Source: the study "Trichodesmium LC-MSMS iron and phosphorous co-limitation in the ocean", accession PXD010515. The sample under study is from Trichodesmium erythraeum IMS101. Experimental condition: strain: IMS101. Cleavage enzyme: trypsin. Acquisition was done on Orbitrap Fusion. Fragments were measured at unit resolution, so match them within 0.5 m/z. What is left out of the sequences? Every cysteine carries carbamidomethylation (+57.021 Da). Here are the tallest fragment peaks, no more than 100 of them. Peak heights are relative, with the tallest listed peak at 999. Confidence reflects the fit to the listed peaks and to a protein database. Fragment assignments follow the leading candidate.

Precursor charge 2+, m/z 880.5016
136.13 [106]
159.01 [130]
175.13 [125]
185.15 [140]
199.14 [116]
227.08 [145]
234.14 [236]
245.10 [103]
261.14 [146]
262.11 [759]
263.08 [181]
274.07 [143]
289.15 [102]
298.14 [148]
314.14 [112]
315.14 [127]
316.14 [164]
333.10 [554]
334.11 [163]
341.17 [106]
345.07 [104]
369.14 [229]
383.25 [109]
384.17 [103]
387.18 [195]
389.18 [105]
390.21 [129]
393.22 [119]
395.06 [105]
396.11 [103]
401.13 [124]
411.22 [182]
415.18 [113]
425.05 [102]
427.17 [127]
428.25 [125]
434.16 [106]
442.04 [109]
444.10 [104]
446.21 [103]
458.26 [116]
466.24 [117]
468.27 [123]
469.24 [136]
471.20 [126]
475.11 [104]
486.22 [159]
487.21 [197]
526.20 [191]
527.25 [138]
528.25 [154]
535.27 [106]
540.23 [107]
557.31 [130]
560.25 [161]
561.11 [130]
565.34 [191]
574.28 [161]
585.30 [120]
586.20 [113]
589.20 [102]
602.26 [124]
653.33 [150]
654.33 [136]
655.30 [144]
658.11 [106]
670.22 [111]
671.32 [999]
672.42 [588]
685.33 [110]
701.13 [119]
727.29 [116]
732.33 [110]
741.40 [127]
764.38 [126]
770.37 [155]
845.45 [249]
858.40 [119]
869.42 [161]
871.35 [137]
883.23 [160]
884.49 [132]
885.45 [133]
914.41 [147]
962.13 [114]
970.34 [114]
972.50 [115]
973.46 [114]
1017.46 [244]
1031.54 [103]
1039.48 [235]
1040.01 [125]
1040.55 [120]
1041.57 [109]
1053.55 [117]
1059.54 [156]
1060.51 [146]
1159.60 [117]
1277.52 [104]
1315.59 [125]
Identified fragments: 261.14 [y2], 487.21 [y4], 574.28 [y5], 671.32 [y6], 770.37 [y7], 972.50 [y9], 1059.54 [y10], 262.11 [b2], 333.10 [b3], 446.21 [b4], 602.26 [b6], 469.24 [y4-H2O], 557.31 [y5-NH3], 653.33 [y6-H2O], 245.10 [b2-NH3], 315.14 [b3-H2O], 316.14 [b3-NH3], 486.22 [b5-NH3], 585.30 [b6-NH3], 234.14 [a2]
Peptide call: NFALGVVSTTVPSLLNK
ID confidence: 0.99
Modified residues: none
Monoisotopic mass: 1758.9880 Da
Precursor error: +0.4 ppm
Explained intensity: 30%
Bonds covered: 11 of 16
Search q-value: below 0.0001
Taxon: Trichodesmium erythraeum
Precursor neutral mass: 1758.989 Da
Order taken from the database: N1-F2, G5-V6, N16-K17